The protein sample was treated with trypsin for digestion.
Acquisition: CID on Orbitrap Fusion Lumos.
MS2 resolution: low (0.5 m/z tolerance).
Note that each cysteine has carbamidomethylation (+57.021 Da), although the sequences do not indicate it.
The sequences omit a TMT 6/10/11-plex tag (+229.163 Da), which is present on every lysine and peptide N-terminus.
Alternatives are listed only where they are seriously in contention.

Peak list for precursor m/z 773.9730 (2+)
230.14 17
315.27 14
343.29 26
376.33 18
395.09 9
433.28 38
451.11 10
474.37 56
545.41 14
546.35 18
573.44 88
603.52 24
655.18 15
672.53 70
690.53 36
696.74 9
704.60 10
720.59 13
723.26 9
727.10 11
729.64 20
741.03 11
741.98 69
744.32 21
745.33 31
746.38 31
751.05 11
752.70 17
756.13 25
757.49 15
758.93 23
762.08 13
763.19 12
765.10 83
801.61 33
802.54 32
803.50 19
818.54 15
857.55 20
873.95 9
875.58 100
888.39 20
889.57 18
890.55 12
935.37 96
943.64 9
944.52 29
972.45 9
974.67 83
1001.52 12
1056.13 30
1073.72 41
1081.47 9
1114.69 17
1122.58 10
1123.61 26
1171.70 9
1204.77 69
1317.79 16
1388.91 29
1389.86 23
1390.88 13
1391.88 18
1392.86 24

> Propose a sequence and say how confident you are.
#1 IMVVGQSGLGK (prob. 99%)

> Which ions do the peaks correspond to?
315.27 a1; 343.29 b1; 376.33 y1; 433.28 y2; 474.37 b2; 545.41 a3; 546.35 y3; 573.44 b3; 603.52 y4; 672.53 b4; 690.53 y5; 729.64 b5; 765.10 parent-H2O++; 818.54 y6; 857.55 b6; 875.58 y7; 944.52 b7; 974.67 y8; 1001.52 b8; 1073.72 y9; 1114.69 b9; 1171.70 b10; 1204.77 y10

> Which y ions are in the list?
y1, y2, y3, y4, y5, y6, y7, y8, y9 and y10.

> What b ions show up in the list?
b1, b2, b3, b4, b5, b6, b7, b8, b9 and b10.

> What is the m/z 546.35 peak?
m/z 546.35: y3, the last 3 residues (LGK), charge 1+.

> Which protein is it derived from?
Neuronal-specific septin-3 (SEPTIN3, Q9UH03), residues 64 to 74 (not unique: other genes encoding it, 2).